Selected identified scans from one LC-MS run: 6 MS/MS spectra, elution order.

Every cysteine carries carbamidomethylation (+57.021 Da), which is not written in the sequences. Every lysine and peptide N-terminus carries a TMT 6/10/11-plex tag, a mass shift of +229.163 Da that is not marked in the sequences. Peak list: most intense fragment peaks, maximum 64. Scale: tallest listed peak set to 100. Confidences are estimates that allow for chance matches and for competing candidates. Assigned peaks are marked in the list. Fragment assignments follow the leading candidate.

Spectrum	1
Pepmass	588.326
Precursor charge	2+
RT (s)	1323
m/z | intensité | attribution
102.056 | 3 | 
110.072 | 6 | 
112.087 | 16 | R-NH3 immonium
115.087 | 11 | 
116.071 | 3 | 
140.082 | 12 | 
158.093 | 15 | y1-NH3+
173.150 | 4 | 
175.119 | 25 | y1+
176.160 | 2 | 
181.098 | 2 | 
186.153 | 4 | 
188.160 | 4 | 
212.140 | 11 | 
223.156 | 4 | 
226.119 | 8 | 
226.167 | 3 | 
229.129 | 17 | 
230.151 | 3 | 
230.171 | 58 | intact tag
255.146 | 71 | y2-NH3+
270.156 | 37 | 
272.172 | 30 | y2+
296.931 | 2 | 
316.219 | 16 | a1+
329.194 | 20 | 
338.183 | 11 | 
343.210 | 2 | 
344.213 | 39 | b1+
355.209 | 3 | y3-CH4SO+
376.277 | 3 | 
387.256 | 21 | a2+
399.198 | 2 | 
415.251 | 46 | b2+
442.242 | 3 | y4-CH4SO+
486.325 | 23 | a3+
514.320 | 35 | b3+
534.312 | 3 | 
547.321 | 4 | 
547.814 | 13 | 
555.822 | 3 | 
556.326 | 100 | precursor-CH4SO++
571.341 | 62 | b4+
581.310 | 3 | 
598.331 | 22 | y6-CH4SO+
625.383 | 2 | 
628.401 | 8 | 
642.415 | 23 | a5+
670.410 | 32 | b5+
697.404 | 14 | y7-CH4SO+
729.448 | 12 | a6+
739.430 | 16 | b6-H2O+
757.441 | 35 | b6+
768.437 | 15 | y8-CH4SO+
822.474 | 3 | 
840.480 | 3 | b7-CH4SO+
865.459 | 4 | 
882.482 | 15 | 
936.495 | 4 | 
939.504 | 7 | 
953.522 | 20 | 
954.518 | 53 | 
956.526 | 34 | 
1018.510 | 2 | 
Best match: NAVGVSM[+15.9949]PR, probability 99%
PTMs: oxidation on M7 | Chemical formula: C46[13C]4H87N14[15N]O15S | Taxon: Mus musculus

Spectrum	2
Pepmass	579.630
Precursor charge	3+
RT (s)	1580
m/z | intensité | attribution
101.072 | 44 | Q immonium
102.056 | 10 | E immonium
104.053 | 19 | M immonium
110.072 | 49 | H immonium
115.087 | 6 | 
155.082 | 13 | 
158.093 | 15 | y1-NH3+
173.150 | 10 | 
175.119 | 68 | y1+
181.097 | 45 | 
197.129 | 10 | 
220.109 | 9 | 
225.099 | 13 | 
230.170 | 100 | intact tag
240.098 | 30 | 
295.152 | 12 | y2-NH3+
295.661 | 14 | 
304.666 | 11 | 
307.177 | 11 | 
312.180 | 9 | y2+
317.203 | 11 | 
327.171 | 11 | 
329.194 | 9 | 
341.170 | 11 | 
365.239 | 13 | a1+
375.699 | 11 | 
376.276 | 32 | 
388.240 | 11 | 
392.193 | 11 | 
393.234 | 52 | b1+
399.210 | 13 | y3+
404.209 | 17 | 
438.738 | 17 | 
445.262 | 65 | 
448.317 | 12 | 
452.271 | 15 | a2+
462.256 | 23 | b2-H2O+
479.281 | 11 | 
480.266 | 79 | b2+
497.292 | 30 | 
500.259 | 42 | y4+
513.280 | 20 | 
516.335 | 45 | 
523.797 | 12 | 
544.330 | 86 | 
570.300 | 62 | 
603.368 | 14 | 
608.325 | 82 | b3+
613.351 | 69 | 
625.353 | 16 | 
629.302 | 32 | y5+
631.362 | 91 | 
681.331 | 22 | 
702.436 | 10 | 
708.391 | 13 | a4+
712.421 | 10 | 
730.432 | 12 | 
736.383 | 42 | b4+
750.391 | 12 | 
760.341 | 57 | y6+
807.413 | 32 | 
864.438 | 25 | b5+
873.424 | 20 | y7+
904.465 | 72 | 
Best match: YSQQQLMETSHR, probability 90%
PTMs: only the fixed ones | Chemical formula: C70[13C]4H118N21[15N]O24S | Taxon: Escherichia coli

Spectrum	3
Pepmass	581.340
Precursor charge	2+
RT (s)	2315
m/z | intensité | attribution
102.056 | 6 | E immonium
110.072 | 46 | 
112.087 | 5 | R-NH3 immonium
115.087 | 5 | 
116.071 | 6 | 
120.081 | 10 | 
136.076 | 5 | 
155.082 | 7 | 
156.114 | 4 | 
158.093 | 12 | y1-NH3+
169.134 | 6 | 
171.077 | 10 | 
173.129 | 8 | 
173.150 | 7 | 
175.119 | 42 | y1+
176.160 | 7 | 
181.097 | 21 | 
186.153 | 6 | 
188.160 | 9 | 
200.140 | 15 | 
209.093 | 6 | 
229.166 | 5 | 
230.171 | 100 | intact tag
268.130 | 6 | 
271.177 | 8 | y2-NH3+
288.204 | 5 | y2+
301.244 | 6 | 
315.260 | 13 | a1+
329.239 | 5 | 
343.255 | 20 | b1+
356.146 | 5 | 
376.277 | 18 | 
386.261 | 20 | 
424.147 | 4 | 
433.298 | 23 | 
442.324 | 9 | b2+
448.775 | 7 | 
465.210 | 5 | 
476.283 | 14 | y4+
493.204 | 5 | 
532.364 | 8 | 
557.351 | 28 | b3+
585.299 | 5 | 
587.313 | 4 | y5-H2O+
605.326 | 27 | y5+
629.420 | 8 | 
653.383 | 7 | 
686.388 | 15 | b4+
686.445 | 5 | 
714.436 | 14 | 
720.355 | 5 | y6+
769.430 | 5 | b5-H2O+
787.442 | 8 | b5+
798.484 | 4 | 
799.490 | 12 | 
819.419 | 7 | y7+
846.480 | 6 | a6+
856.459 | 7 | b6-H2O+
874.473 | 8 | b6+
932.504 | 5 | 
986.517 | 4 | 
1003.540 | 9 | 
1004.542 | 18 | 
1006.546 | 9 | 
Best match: LVDETSIR, probability 99%
PTMs: only the fixed ones | Chemical formula: C47[13C]4H89N12[15N]O17 | Taxon: Mus musculus

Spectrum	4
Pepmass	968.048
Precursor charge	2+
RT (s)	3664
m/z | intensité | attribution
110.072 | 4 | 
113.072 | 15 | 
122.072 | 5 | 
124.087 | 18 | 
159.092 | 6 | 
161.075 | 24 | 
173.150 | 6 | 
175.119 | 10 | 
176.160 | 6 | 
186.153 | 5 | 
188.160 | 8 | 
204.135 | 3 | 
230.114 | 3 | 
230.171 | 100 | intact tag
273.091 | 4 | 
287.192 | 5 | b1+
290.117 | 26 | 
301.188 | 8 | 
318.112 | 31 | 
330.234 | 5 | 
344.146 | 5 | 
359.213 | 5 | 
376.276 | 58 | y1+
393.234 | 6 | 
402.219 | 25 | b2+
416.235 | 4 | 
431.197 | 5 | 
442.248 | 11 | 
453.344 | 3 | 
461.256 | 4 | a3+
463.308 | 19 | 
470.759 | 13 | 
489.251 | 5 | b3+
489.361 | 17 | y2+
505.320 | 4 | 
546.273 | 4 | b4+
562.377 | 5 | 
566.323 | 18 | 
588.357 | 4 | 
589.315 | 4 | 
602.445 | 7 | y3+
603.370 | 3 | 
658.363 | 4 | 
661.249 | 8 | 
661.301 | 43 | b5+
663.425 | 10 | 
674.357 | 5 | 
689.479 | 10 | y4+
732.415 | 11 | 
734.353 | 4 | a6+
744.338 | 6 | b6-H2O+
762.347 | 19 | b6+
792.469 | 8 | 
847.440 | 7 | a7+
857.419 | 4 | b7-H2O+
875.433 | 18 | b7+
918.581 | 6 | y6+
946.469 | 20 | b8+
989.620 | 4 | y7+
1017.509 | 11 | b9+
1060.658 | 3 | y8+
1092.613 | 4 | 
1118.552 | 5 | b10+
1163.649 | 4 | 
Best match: GDSGDTLAATQSLLK, probability 99%
PTMs: only the fixed ones | Chemical formula: C77[13C]8H145N19[15N]2O29 | Taxon: Mus musculus

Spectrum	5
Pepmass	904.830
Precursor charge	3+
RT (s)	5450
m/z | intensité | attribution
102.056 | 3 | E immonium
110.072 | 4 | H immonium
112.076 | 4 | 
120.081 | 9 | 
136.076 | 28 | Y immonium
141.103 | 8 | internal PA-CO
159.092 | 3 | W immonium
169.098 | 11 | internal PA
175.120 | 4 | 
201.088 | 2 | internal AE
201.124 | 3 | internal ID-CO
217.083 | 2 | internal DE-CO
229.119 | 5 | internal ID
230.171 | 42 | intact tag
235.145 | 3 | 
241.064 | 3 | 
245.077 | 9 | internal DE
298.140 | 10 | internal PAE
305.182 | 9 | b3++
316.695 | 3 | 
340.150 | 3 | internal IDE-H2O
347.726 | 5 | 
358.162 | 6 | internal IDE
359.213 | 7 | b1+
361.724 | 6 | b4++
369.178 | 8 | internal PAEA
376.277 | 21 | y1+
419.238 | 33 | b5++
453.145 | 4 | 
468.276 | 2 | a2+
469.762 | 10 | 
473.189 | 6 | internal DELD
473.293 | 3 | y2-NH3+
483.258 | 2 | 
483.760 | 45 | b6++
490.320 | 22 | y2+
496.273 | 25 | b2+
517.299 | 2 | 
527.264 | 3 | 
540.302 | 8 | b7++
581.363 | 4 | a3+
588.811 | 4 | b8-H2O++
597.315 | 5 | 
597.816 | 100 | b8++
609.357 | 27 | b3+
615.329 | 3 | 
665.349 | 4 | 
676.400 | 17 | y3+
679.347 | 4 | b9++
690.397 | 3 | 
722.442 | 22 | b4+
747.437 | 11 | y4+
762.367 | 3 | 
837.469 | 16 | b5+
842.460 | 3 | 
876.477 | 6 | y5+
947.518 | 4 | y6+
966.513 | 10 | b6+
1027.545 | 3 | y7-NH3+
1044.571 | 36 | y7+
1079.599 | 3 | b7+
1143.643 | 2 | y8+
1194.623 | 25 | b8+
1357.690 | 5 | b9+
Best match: EHLIDELDYVLVPAEAWNK, probability 99%
PTMs: only the fixed ones | Chemical formula: C120[13C]8H196N26[15N]2O36 | Taxon: Mus musculus

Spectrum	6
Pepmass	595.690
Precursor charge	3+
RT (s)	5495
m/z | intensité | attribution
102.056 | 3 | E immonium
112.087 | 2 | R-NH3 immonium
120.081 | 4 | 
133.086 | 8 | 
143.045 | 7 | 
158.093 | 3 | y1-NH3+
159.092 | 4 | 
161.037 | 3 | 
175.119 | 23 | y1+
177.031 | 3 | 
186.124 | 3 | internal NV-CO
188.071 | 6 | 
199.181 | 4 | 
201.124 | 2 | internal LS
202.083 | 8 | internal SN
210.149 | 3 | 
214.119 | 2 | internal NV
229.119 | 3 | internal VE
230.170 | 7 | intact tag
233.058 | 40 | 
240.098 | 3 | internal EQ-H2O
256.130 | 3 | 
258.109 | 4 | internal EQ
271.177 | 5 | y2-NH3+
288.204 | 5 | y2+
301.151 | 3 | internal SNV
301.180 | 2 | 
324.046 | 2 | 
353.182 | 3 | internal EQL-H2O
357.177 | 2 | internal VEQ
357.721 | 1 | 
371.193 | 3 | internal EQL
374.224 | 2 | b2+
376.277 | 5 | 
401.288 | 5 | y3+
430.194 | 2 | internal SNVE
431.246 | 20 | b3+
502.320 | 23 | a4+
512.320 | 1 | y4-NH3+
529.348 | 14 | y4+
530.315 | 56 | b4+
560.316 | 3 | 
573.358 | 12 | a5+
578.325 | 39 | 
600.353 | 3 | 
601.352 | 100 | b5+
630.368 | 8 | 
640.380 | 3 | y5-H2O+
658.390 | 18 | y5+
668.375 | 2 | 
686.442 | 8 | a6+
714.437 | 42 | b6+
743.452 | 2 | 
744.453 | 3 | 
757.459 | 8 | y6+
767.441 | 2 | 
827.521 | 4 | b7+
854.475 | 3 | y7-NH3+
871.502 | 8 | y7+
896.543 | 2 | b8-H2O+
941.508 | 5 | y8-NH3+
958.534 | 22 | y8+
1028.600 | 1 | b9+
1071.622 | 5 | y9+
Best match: GSGVALLSNVEQLLR, probability 99%
PTMs: only the fixed ones | Chemical formula: C75[13C]4H138N21[15N]O24 | Taxon: Mus musculus

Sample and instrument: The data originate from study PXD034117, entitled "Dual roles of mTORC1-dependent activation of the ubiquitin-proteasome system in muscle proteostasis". Organism of origin: Mus musculus. The sample: material: skeletal muscle. Proteins were subjected to digestion with trypsin. Spectra from Q Exactive HF.